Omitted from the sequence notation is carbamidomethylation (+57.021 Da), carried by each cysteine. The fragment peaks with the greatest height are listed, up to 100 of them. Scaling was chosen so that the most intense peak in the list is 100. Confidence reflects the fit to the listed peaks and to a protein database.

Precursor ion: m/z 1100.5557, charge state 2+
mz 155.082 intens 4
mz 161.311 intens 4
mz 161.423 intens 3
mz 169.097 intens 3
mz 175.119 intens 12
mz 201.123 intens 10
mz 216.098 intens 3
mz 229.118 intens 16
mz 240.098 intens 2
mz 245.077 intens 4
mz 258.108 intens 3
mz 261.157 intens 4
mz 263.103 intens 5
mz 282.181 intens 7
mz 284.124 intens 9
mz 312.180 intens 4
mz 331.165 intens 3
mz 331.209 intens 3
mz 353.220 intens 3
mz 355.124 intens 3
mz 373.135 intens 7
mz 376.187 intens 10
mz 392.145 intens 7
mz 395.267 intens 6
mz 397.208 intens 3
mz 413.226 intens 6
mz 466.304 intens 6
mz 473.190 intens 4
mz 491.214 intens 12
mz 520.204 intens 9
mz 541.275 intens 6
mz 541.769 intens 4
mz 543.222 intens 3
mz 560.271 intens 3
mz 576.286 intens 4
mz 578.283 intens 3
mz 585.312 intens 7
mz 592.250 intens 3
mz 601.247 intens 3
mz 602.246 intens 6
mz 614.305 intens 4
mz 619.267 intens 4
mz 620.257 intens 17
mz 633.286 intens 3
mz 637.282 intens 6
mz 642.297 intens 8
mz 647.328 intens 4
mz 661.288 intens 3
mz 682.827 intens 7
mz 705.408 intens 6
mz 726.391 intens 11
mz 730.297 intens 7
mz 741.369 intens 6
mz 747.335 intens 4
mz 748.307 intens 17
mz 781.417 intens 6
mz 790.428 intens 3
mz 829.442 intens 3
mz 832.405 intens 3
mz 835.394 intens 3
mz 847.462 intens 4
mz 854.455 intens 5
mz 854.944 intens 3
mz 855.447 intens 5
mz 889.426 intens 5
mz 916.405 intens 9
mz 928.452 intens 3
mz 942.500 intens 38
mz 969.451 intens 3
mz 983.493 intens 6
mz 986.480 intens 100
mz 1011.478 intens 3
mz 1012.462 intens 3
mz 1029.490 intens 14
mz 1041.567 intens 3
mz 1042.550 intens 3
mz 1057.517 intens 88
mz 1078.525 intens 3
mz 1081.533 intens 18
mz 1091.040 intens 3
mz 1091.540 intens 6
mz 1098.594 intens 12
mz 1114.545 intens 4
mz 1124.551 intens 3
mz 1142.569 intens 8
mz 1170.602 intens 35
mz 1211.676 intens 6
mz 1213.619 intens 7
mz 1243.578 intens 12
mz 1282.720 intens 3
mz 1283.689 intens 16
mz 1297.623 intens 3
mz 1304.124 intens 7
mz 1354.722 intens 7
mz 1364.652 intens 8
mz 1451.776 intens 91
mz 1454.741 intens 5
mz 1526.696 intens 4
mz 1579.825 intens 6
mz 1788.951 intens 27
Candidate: DLFDQQPALIAP(+15.99)GGNAYTHR, 35%
Precursor neutral mass: 2199.097 Da
Fragment assignments: 175.119 -> y1 | 312.180 -> y2 | 413.226 -> y3 | 576.286 -> y4 | 647.328 -> y5 | 855.447 -> y16^2 | 986.480 -> y18^2 | 229.118 -> b2 | 376.187 -> b3 | 491.214 -> b4 | 619.267 -> b5 | 747.335 -> b6 | 578.283 -> y11-17^2 | 602.246 -> b5-17 | 730.297 -> b6-17 | 1011.478 -> b9-17 | 1124.551 -> b10-17 | 201.123 -> a2 | 1091.540 -> precursor-18^2 | 282.181 -> int(PAL) | 395.267 -> int(PALI) | 466.304 -> int(PALIA)

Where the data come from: Proteolysis: trypsin. Instrument: Q Exactive (fragmentation by HCD).